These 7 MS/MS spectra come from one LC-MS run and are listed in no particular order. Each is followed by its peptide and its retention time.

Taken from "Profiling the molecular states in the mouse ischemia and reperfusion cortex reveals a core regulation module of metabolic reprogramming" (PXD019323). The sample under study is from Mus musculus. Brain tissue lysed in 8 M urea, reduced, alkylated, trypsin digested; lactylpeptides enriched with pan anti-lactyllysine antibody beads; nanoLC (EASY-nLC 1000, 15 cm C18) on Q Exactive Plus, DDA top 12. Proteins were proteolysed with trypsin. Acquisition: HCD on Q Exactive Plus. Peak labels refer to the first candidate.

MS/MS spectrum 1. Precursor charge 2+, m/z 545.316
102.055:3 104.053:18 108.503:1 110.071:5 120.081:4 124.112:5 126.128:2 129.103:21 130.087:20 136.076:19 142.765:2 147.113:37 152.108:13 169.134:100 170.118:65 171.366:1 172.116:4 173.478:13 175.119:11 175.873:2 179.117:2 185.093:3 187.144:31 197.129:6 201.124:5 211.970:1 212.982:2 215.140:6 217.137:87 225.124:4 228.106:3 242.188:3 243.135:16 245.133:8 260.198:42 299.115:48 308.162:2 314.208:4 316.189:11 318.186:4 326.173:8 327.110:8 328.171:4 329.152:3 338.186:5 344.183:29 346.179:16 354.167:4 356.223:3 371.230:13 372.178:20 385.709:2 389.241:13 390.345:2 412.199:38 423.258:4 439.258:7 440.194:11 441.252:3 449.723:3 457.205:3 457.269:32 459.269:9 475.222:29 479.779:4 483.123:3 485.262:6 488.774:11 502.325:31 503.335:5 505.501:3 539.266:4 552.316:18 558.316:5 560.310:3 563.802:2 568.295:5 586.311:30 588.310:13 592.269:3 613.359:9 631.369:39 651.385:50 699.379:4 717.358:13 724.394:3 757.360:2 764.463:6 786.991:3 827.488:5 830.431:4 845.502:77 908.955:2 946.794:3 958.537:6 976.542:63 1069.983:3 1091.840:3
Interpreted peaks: y1 (147.113) | y2 (260.198) | y3 (389.241) | y4 (502.325) | y5 (631.369) | y5++ (316.189) | y6 (845.502) | y6++ (423.258) | y7 (976.542) | y7++ (488.774) | b2 (245.133) | b3 (459.269) | b4 (588.310) | b6 (830.431) | y1-H2O (129.103) | y1-NH3 (130.087) | y2-H2O (242.188) | y3-H2O (371.230) | y5-H2O (613.359) | y6-H2O (827.488) | y7-H2O (958.537) | b3-H2O (441.252) | a2 (217.137) | a4 (560.310) | internal ELE-H2O (354.167) | internal ELE (372.178) | internal K[hydroxyisobutyryl]EL-H2O (439.258) | internal K[hydroxyisobutyryl]EL (457.269) | internal MK[hydroxyisobutyryl]E (475.222) | internal ELEI (485.262) | internal K[hydroxyisobutyryl]ELE (586.311) | E immonium (102.055) | M immonium (104.053)
Assignment: IMK[hydroxyisobutyryl]ELEIK
Match probability: 90%
Recorded at 25.7 min

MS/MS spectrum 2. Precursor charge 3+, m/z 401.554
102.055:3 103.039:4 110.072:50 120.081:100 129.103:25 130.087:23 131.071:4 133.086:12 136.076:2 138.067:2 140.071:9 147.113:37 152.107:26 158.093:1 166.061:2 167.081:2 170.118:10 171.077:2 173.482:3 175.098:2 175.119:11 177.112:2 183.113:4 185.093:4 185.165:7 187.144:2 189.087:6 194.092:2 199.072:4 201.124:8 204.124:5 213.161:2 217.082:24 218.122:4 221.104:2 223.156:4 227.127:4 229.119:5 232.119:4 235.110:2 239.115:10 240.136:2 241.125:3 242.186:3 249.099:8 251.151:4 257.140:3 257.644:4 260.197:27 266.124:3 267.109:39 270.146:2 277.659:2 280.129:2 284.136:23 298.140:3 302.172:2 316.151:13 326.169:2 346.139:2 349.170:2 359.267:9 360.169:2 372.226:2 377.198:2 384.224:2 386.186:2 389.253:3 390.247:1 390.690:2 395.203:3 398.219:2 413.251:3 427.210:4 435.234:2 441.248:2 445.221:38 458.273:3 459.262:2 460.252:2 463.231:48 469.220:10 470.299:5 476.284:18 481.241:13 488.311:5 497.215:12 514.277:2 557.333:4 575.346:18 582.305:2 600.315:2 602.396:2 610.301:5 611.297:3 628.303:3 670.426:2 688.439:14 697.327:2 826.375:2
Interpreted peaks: y1 (147.113) | y2 (260.197) | y3 (359.267) | y4 (488.311) | y5 (575.346) | b2 (267.109) | b3 (481.241) | b3++ (241.125) | b4 (628.303) | y1-H2O (129.103) | y1-NH3 (130.087) | y2-H2O (242.186) | y4-H2O (470.299) | y5-H2O (557.333) | b2-H2O (249.099) | b3-H2O (463.231) | b3-H2O++ (232.119) | b4-H2O (610.301) | b5-H2O (697.327) | b5-H2O++ (349.170) | b6-H2O (826.375) | a2 (239.115) | a4 (600.315) | internal VL-CO (185.165) | internal SE-CO (189.087) | internal SE-H2O (199.072) | internal EV-CO (201.124) | internal VL (213.161) | internal SE (217.082) | internal EV (229.119) | internal FS (235.110) | internal SEV-H2O (298.140) | internal SEV (316.151) | E immonium (102.055) | H immonium (110.072) | F immonium (120.081)
Assignment: HEK[hydroxyisobutyryl]FSEVLK
Match probability: 90%
Recorded at 19.6 min

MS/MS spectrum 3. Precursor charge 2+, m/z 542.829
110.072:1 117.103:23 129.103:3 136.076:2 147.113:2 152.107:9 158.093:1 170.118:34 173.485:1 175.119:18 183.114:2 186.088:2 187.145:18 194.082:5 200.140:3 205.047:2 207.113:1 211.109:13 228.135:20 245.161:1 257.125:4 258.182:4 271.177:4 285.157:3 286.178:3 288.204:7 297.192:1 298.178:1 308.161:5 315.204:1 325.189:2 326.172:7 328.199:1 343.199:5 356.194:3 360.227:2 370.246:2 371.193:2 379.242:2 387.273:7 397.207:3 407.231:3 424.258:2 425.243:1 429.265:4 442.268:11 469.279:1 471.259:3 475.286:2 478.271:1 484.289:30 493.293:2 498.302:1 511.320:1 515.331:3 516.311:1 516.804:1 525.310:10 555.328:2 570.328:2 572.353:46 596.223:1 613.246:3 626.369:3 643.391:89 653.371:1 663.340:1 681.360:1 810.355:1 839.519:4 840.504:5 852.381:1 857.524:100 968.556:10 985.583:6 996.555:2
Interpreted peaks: y1 (175.119) | y2 (288.204) | y3 (387.273) | y4 (515.331) | y5 (572.353) | y6 (643.391) | y7 (857.524) | y7++ (429.265) | y8 (985.583) | y8++ (493.293) | b2 (228.135) | b3 (442.268) | b5 (570.328) | y1-NH3 (158.093) | y2-NH3 (271.177) | y3-NH3 (370.246) | y4-NH3 (498.302) | y5-NH3 (555.328) | y6-NH3 (626.369) | y7-NH3 (840.504) | y8-NH3 (968.556) | b2-NH3 (211.109) | b3-H2O (424.258) | b3-NH3 (425.243) | b6-NH3 (681.360) | a2 (200.140) | internal GQ (186.088) | internal AGQ (257.125) | internal K[hydroxyisobutyryl]A-CO (258.182) | internal GQV (285.157) | internal K[hydroxyisobutyryl]A (286.178) | internal QK[hydroxyisobutyryl]-CO (315.204) | internal QK[hydroxyisobutyryl] (343.199) | internal AGQV (356.194) | internal QK[hydroxyisobutyryl]AG (471.259)
Assignment: VQK[hydroxyisobutyryl]AGQVIR
Match probability: 90%
Recorded at 12.8 min

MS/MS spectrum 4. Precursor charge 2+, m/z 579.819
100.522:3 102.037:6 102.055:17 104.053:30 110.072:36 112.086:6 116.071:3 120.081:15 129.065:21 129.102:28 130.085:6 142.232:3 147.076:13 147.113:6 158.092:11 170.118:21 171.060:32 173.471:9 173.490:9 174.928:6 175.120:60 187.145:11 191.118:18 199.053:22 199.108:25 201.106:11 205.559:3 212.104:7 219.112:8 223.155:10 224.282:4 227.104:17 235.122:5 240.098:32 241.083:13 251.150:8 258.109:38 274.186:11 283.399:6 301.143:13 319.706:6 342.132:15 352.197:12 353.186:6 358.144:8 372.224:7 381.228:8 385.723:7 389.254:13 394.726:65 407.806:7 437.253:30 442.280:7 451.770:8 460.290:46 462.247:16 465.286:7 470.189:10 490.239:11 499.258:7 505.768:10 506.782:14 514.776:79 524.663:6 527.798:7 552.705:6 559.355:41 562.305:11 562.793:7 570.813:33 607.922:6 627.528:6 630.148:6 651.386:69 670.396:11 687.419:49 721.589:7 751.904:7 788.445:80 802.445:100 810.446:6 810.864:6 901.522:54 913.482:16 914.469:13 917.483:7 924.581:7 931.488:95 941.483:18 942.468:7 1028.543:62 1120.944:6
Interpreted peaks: y1 (175.120) | y2 (274.186) | y3 (437.253) | y4 (651.386) | y5 (788.445) | y5++ (394.726) | y6 (901.522) | b2 (258.109) | y1-NH3 (158.092) | y7-NH3++ (506.782) | b2-H2O (240.098) | b2-NH3 (241.083) | b3-H2O (353.186) | b4-H2O (490.239) | a1 (102.055) | precursor-H2O++ (570.813) | internal LHK[hydroxyisobutyryl] (465.286) | H immonium (110.072) | R-NH3 immonium (112.086)
Assignment: EQLHK[hydroxyisobutyryl]YVR
Match probability: 90%
Recorded at 11.4 min

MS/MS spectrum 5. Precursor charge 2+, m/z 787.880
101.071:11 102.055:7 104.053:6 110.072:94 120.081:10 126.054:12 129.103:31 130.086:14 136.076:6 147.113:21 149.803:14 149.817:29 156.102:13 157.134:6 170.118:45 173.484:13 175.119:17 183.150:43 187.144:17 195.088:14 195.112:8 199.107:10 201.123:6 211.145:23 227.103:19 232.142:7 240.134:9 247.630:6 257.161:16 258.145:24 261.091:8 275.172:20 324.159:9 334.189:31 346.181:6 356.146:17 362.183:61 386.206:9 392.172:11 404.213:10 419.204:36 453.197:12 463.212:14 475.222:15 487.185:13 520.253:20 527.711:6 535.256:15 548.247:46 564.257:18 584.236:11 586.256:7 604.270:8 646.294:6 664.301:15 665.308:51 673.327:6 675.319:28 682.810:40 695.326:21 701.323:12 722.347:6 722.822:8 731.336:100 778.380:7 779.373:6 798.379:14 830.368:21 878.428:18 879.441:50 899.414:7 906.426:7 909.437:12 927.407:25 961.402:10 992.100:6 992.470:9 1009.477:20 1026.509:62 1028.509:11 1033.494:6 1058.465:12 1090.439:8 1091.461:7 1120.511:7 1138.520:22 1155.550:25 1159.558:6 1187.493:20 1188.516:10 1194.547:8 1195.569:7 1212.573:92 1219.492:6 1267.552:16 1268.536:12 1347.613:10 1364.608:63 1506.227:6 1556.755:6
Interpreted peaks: y1 (147.113) | y2 (275.172) | y3 (404.213) | y4 (535.256) | y5 (664.301) | y6 (878.428) | y7 (1009.477) | y8 (1138.520) | y9 (1267.552) | y10 (1364.608) | y10++ (682.810) | y11++ (731.336) | b2 (211.145) | y1-H2O (129.103) | y1-NH3 (130.086) | y2-H2O (257.161) | y2-NH3 (258.145) | y3-H2O (386.206) | y5-H2O (646.294) | y8-H2O (1120.511) | y11-NH3++ (722.822) | a2 (183.150) | precursor-NH3++ (779.373) | internal PPE (324.159) | internal PEE (356.146) | internal PPEE (453.197) | internal EMK[hydroxyisobutyryl] (475.222) | internal PEEM (487.185) | internal PPEEM (584.236) | internal EEMK[hydroxyisobutyryl] (604.270) | internal PEEMK[hydroxyisobutyryl] (701.323) | internal PEEMK[hydroxyisobutyryl]E (830.368) | Q immonium (101.071) | E immonium (102.055) | M immonium (104.053)
Assignment: IPPEEMK[hydroxyisobutyryl]EMEQK
Match probability: 90%
Recorded at 21.0 min

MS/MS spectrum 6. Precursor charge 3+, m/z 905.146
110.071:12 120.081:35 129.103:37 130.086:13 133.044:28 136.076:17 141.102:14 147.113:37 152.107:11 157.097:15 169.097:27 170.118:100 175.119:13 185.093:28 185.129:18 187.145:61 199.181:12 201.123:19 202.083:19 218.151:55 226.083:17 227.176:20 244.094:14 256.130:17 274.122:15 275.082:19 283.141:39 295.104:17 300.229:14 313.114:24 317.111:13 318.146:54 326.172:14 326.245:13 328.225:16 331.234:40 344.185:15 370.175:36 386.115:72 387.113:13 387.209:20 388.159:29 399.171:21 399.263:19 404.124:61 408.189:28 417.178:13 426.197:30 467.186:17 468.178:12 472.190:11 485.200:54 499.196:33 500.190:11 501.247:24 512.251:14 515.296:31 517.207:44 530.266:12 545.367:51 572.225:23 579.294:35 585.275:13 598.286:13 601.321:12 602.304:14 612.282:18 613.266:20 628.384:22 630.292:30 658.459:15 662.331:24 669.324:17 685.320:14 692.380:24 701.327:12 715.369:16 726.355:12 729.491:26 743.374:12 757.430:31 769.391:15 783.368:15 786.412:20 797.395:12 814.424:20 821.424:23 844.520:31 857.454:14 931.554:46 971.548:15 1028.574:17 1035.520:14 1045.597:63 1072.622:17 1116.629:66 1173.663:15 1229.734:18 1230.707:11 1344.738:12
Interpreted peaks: y1 (147.113) | y2 (218.151) | y3 (331.234) | y4 (545.367) | y5 (658.459) | y6 (729.491) | y7 (844.520) | y8 (931.554) | y9 (1045.597) | y10 (1116.629) | y11 (1229.734) | y12 (1344.738) | y16++ (857.454) | b2 (244.094) | b3 (404.124) | b4 (517.207) | b5 (630.292) | b6 (743.374) | b7 (814.424) | y1-H2O (129.103) | y1-NH3 (130.086) | y2-NH3 (201.123) | y9-NH3 (1028.574) | b2-H2O (226.083) | b3-H2O (386.115) | b4-H2O (499.196) | b4-NH3 (500.190) | b5-H2O (612.282) | b5-NH3 (613.266) | b6-NH3 (726.355) | b7-NH3 (797.395) | internal SPA (256.130) | internal PAN (283.141) | internal NSD (317.111) | internal SPAN (370.175) | internal C[Carbamidomethyl]LI (387.209) | internal ALK[hydroxyisobutyryl] (399.263) | internal PANSD (485.200) | internal PANSDL (598.286) | C(cam) immonium (133.044)
Assignment: ENC[Carbamidomethyl]LILAVSPANSDLANSDALK[hydroxyisobutyryl]IAK
Match probability: 90%
Recorded at 43.2 min

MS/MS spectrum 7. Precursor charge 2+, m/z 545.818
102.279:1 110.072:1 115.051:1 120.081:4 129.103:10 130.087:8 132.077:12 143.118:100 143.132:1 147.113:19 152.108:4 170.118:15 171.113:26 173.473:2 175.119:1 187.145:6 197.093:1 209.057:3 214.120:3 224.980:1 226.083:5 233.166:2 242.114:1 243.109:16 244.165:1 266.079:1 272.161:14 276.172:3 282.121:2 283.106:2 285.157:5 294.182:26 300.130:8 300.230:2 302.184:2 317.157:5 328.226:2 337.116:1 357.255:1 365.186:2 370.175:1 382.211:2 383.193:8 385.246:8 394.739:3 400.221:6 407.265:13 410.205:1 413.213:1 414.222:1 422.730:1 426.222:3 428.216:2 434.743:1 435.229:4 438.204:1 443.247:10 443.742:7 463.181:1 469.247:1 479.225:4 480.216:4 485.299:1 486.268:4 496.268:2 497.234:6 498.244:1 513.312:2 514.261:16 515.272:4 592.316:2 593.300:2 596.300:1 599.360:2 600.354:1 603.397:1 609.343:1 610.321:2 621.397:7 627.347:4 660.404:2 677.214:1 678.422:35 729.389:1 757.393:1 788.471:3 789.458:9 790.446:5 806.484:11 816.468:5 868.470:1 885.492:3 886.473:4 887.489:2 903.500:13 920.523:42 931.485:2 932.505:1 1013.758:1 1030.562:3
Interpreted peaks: y1 (147.113) | y2 (294.182) | y3 (407.265) | y4 (621.397) | y5 (678.422) | y6 (806.484) | y7 (920.523) | b2 (171.113) | b3 (285.157) | b4 (413.213) | y1-H2O (129.103) | y1-NH3 (130.087) | y2-H2O (276.172) | y6-NH3 (789.458) | y7-NH3 (903.500) | a2 (143.118) | internal VN (214.120) | internal NQ (243.109) | internal GK[hydroxyisobutyryl]-CO (244.165) | internal GK[hydroxyisobutyryl] (272.161) | internal NQG (300.130) | internal K[hydroxyisobutyryl]I-CO (300.230) | internal K[hydroxyisobutyryl]I (328.226) | internal GK[hydroxyisobutyryl]I (385.246) | internal QGK[hydroxyisobutyryl] (400.221) | internal NQGK[hydroxyisobutyryl] (514.261) | F immonium (120.081)
Assignment: AVNQGK[hydroxyisobutyryl]IFK
Match probability: 90%
Recorded at 18.4 min